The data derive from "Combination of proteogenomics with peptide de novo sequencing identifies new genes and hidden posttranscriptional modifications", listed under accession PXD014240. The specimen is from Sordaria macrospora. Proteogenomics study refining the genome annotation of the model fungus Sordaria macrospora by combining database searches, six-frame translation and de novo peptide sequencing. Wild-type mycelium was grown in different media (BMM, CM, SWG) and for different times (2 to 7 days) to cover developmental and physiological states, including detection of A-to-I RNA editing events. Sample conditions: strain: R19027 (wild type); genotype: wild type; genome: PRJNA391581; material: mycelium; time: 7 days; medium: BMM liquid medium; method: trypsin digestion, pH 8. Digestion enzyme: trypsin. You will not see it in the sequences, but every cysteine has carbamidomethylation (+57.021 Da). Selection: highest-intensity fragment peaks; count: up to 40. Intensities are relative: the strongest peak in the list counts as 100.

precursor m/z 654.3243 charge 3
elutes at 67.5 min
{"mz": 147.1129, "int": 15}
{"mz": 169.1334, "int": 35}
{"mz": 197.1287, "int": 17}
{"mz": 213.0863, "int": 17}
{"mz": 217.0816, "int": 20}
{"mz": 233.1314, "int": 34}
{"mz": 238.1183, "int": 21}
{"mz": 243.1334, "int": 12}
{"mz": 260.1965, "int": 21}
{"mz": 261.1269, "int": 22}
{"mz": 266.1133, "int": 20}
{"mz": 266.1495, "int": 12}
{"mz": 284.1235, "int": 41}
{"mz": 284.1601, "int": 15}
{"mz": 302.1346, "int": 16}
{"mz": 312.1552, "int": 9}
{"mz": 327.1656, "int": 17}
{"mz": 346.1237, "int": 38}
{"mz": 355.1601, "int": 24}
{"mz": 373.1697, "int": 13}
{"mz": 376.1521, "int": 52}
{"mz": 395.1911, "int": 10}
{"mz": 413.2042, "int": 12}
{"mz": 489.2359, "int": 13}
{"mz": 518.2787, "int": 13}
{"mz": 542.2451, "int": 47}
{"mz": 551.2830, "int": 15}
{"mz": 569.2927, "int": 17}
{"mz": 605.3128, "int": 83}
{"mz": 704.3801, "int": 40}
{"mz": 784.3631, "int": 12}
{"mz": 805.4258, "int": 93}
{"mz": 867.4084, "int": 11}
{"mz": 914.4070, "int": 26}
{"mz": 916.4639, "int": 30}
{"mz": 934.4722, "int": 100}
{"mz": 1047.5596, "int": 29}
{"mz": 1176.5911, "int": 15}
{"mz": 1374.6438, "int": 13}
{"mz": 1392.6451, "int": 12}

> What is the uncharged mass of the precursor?
The value is 1959.951 Da, the product of (m/z − 1.00728) and 3.

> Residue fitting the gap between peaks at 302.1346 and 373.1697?
The gap is 71.0351, which matches alanine (A), residue mass 71.0371.

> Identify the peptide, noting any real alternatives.
ETAAPVSEEIETVSEEIK
Confidence: 99%
Lower-ranked matches: none

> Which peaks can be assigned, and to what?
934.4722 y8+; 805.4258 y7+; 605.3128 y5+; 542.2451 PVSEE internal; 284.1235 b3-H2O+; 704.3801 y6+; 346.1237 SEE internal; 169.1334 PV-CO internal; 916.4639 y17++; 1047.5596 y9+; 914.4070 b9+; 355.1601 b4-H2O+; 260.1965 y2+; 217.0816 SE internal; 213.0863 b2-H2O+; 197.1287 PV internal; 569.2927 b6+; 302.1346 b3+; 147.1129 y1+; 284.1601 PVS internal; 1176.5911 y10+; 551.2830 b6-H2O+; 1374.6438 y12-H2O+; 373.1697 b4+; 518.2787 y4+; 243.1334 EI internal; 266.1495 PVS-H2O internal; 413.2042 PVSE internal

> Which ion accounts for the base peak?
At m/z 934.4722: y8+, corresponding to the last 8 residues (ETVSEEIK), charge 1+.

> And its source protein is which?
Uncharacterized protein (SMACR_03978, A0A8S9A0S3), residues 368 to 385.